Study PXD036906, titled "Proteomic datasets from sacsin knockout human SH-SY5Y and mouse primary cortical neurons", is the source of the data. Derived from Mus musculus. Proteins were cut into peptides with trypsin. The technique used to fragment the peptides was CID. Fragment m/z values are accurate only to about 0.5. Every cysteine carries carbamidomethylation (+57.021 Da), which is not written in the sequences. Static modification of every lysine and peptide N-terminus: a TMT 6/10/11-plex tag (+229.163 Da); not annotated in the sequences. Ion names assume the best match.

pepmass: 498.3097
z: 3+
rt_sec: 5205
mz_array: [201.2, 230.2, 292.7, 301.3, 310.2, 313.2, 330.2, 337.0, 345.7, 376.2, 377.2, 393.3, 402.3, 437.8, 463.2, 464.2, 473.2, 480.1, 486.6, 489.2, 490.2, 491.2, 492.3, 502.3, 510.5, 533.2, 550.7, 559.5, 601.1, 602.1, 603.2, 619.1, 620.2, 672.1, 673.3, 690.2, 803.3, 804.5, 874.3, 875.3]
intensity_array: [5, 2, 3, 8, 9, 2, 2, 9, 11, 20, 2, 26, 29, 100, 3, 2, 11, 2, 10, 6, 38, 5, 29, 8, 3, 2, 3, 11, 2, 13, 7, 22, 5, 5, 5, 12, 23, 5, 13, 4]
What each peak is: y3++ 310.2 | y4++ or b4++ 345.7 | y1 376.2 | b5-H2O++ or y5-H2O++ 393.3 | y5++ or b5++ 402.3 | b6++ 437.8 | y2-NH3 or b2-NH3 473.2 | y2 or b2 490.2 | prec-H2O+++ 492.3 | y7++ or b7++ 502.3 | b8++ 559.5 | y3-NH3 602.1 | y3 619.1 | y3 isotope 620.2 | y4 or b4 690.2 | y5 or b5 803.3 | b6 874.3 | b6 isotope 875.3
Peptide: FLLSLAENK
Probability: 99%
Close rivals: n/a
Precursor mass error: +0.4 ppm
Share of listed intensity explained: 80%
Bond coverage: 2 of 8
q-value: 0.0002